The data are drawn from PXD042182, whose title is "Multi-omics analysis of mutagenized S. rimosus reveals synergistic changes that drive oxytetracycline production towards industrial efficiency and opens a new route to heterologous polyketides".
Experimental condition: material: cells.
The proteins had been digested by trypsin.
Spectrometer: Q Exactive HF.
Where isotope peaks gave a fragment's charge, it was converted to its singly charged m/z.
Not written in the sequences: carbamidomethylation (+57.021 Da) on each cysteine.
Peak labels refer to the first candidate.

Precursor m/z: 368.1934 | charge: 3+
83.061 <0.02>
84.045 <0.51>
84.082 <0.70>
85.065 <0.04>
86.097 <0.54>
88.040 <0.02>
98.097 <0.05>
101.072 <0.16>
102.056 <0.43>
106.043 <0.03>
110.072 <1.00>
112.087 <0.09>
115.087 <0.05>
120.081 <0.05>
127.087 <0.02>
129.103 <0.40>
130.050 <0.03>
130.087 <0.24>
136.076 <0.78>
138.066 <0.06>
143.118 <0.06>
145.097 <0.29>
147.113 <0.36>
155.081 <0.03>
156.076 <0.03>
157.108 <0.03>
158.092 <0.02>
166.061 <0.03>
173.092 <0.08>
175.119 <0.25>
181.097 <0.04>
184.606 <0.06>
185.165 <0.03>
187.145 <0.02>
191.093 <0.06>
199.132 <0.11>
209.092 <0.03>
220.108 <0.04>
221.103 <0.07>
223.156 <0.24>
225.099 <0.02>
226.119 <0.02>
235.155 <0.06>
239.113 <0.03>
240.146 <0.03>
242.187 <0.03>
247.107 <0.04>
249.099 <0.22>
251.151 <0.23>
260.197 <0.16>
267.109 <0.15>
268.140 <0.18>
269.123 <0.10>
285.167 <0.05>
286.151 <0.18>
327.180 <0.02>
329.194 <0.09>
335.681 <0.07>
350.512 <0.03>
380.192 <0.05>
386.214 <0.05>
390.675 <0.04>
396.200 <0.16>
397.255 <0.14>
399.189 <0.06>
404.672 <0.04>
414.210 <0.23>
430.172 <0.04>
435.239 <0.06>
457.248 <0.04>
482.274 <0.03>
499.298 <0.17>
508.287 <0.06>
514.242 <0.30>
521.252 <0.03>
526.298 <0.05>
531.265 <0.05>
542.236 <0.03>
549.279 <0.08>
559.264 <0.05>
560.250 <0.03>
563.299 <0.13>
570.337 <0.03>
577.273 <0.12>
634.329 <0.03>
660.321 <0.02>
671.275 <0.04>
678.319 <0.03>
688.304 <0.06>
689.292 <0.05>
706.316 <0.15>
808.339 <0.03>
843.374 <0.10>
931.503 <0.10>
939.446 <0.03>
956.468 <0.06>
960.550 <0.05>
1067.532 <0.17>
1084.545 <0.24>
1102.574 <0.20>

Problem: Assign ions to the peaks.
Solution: 147.113 = y1; 260.197 = y2; 397.255 = y3; 199.132 = y3^2+; 526.298 = y4; 286.151 = b2; 414.210 = b3; 577.273 = b4; 706.316 = b5; 843.374 = b6; 956.468 = b7; 129.103 = y1-18; 130.087 = y1-17; 242.187 = y2-18; 508.287 = y4-18; 268.140 = b2-18; 269.123 = b2-17; 396.200 = b3-18; 559.264 = b4-18; 560.250 = b4-17; 688.304 = b5-18; 689.292 = b5-17; 102.056 = a1; 386.214 = a3; 549.279 = a4; 678.319 = a5; 223.156 = internal HI-28; 239.113 = internal EH-28; 249.099 = internal EH-18; 251.151 = internal HI; 267.109 = internal EH; 285.167 = internal RQ; 380.192 = internal EHI; 430.172 = internal YEH; 84.045 = E-18 immonium; 84.082 = K-17 immonium; 86.097 = L/I immonium; 101.072 = Q immonium; 110.072 = H immonium; 112.087 = R-17 immonium; 136.076 = Y immonium

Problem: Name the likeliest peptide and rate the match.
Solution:
* ERQYEHIK [0.99]